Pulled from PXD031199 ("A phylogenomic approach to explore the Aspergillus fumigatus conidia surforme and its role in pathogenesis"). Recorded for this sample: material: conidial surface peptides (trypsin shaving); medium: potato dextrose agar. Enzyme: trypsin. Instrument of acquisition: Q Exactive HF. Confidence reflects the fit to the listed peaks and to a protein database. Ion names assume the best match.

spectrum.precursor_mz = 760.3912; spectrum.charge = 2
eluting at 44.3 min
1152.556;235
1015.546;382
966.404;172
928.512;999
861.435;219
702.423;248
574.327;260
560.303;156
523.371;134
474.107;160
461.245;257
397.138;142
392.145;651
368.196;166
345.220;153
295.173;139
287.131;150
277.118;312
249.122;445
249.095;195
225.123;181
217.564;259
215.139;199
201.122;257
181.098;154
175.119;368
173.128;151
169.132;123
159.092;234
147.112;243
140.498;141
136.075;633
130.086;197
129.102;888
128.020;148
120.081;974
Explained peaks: 928.512 [y9+], 120.081 [immonium F], 392.145 [b3+], 249.122 [a2+], 1015.546 [y10+], 175.119 [y1+], 277.118 [b2+], 574.327 [y6+], 201.122 [LS internal], 461.245 [y5+], 702.423 [y7+], 173.128 [LS-CO internal]
Best candidate: FEDLSPEKLGTAGR 0.99
Modifications: none
Theoretical neutral mass: 1518.7678 Da
Intensity explained: 49%
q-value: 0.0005
Stretches of unproven order: F1-E2, P6-E7, G10-G13